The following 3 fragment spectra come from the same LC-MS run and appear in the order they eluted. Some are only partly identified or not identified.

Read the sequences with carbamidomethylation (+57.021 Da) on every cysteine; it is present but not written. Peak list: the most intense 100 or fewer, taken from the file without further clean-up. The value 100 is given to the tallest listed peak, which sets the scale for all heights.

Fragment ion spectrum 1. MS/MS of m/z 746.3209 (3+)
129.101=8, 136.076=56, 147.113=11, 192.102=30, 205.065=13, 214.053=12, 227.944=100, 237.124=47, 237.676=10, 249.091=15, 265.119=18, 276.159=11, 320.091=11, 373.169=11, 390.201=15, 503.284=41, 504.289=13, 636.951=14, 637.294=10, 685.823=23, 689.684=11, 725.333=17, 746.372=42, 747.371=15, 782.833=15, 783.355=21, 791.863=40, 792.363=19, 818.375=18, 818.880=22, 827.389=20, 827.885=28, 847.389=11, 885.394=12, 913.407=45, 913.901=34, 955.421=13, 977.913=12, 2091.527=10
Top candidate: YTM(+15.99)GDAPDYDRSQW(+31.99)LNEK
ID confidence: 80%
Peak identities: 129.101 [y1-H2O], 136.076 [immonium Y], 147.113 [y1], 205.065 [internal M(+15.99)G], 237.124 [a2], 249.091 [internal TM(+15.99)], 265.119 [b2], 276.159 [y2], 320.091 [internal M(+15.99)GD], 390.201 [y3], 503.284 [y4], 504.289 [y4 M+1], 685.823 [y10++], 783.355 [y12-NH3++], 791.863 [y12++], 792.363 [y12++ M+1], 818.375 [y13-H2O++], 818.880 [y13-H2O++ M+1], 827.389 [y13++], 827.885 [y13++ M+1], 913.407 [y15++], 913.901 [y15++ M+1], 977.913 [y16-H2O++]

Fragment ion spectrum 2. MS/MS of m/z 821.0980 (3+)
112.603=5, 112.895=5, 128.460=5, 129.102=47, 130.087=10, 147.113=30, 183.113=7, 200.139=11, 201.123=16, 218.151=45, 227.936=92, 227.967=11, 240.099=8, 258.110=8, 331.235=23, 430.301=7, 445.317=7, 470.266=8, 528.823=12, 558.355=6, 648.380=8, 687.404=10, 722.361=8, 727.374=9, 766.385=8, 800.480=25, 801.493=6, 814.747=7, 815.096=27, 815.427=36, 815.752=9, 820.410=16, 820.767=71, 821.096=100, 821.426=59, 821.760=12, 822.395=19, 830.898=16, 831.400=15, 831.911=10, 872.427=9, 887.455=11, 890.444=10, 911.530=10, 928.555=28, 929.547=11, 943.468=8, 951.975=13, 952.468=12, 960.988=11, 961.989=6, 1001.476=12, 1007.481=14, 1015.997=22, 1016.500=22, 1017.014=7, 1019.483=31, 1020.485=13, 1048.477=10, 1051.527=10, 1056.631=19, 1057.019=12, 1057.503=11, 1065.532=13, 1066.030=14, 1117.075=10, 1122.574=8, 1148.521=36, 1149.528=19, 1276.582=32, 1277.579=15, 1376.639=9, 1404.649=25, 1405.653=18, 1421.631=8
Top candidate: EVNLRDYEEQQKQLEQVIAK at M+1
ID confidence: 99%
Peak identities: 129.102 [y1-H2O], 130.087 [y1-NH3], 147.113 [y1], 200.139 [y2-H2O], 201.123 [a2], 218.151 [y2], 240.099 [internal EQ-H2O], 258.110 [internal EQ], 331.235 [y3], 430.301 [y4], 528.823 [y9++], 558.355 [y5], 648.380 [y11-NH3++], 687.404 [y6], 727.374 [b6], 800.480 [y7], 814.747 [precursor-H2O+++], 815.096 [precursor-NH3+++], 815.427 [precursor-NH3+++ M+1], 820.767 [precursor+++], 821.096 [precursor+++ M+1], 821.426 [precursor+++ M+2], 821.760 [precursor+++ M+3], 830.898 [b13++], 831.400 [b13++ M+1], 872.427 [b7-H2O], 887.455 [b14++], 890.444 [b7], 911.530 [y8-NH3], 928.555 [y8], 943.468 [b15-NH3++], 951.975 [b15++], 952.468 [b15++ M+1], 1001.476 [b8-H2O], 1007.481 [b16-NH3++], 1015.997 [b16++], 1016.500 [b16++ M+1], 1019.483 [b8], 1020.485 [b8 M+1], 1056.631 [y9], 1057.019 [b17-NH3++], 1065.532 [b17++], 1066.030 [b17++ M+1], 1148.521 [b9], 1149.528 [b9 M+1], 1276.582 [b10], 1277.579 [b10 M+1], 1376.639 [a11], 1404.649 [b11], 1405.653 [b11 M+1]

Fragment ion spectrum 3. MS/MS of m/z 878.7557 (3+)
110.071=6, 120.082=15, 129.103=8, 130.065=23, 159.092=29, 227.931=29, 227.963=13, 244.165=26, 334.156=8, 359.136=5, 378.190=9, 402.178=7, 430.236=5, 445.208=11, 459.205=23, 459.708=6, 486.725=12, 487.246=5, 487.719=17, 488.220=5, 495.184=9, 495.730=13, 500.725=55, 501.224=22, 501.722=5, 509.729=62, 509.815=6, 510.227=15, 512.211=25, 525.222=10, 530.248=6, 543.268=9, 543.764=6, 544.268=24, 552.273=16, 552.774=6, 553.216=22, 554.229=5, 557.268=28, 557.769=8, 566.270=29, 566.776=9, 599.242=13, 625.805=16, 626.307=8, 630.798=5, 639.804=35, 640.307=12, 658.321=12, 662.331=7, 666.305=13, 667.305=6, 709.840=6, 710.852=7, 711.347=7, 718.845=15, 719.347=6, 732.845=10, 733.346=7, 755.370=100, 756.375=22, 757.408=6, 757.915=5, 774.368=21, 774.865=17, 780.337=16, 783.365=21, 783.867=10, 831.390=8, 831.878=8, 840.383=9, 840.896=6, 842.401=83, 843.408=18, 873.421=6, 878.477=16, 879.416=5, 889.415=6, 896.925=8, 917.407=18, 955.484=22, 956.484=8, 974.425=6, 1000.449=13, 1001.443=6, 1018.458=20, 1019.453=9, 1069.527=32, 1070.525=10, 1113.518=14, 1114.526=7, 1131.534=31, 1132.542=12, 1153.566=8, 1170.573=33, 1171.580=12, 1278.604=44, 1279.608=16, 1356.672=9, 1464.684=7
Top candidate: FN(-17.03)GGGHINHTIFWTNLSPNGGGEPK
ID confidence: 70%
Peak identities: 110.071 [immonium H], 120.082 [immonium F], 129.103 [y1-H2O], 159.092 [immonium W], 244.165 [y2], 334.156 [internal FW], 359.136 [b4], 378.190 [y8++], 402.178 [internal WTN], 430.236 [y4], 459.205 [b9++], 459.708 [b9++ M+1], 487.246 [y5], 500.725 [b10-H2O++], 501.224 [b10-H2O++ M+1], 501.722 [b10-H2O++ M+2], 509.729 [b10++], 510.227 [b10++ M+1], 512.211 [internal PNGGGE], 525.222 [a6], 544.268 [y6], 553.216 [b6], 557.268 [b11-H2O++], 557.769 [b11-H2O++ M+1], 566.270 [b11++], 566.776 [b11++ M+1], 630.798 [b12-H2O++], 639.804 [b12++], 640.307 [b12++ M+1], 658.321 [y7], 666.305 [b7], 667.305 [b7 M+1], 732.845 [b13++], 733.346 [b13++ M+1], 755.370 [y8], 756.375 [y8 M+1], 774.368 [b14-H2O++], 774.865 [b14-H2O++ M+1], 780.337 [b8], 783.365 [b14++], 783.867 [b14++ M+1], 831.390 [b15-H2O++], 831.878 [b15-NH3++], 840.383 [b15++], 842.401 [y9], 843.408 [y9 M+1], 896.925 [b16++], 917.407 [b9], 955.484 [y10], 956.484 [y10 M+1], 1000.449 [b10-H2O], 1001.443 [b10-H2O M+1], 1018.458 [b10], 1019.453 [b10 M+1], 1069.527 [y11], 1070.525 [y11 M+1], 1113.518 [b11-H2O], 1114.526 [b11-H2O M+1], 1131.534 [b11], 1132.542 [b11 M+1], 1153.566 [y12-NH3], 1170.573 [y12], 1171.580 [y12 M+1], 1278.604 [b12], 1279.608 [b12 M+1], 1356.672 [y13], 1464.684 [b13]

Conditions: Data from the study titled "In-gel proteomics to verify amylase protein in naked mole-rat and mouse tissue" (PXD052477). The study's record names Mus musculus and Heterocephalus glaber. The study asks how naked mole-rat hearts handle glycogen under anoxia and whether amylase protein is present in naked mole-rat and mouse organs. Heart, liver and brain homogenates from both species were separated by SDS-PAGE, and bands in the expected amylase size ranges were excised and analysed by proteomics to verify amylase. The sample: extract: in-gel tryptic digest. Enzyme: trypsin. Mass spectrometer Orbitrap Exploris 480, fragmentation HCD.